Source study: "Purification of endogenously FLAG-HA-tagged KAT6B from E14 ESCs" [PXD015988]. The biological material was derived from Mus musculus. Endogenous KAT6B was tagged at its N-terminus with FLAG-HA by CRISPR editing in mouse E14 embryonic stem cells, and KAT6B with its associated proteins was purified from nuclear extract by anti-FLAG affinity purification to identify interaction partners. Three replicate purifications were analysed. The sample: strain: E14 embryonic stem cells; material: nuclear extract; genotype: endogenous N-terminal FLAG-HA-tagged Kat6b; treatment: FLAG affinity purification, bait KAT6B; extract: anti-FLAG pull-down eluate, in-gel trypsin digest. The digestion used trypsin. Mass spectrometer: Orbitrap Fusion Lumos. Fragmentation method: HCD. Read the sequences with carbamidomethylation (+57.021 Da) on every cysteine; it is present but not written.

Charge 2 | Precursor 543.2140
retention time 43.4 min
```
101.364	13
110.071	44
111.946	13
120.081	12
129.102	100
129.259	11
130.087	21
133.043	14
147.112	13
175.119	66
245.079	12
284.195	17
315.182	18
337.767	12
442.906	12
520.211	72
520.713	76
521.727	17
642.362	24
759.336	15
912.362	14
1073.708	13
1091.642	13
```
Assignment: KM(ox)EDEM(ox)DR (highly likely, 90%)
Formula: C40H68N12O19S2; Precursor mass error: -2.8 ppm; Share of listed intensity explained: 22%; Bond coverage: 2 of 7; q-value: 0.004; Protein's organism: Mus musculus; Measured neutral mass: 1084.413 Da; Residues whose order the peaks leave open: K1-D4, E5-D7
Fragment assignments: 175.12 y1, 520.21 b4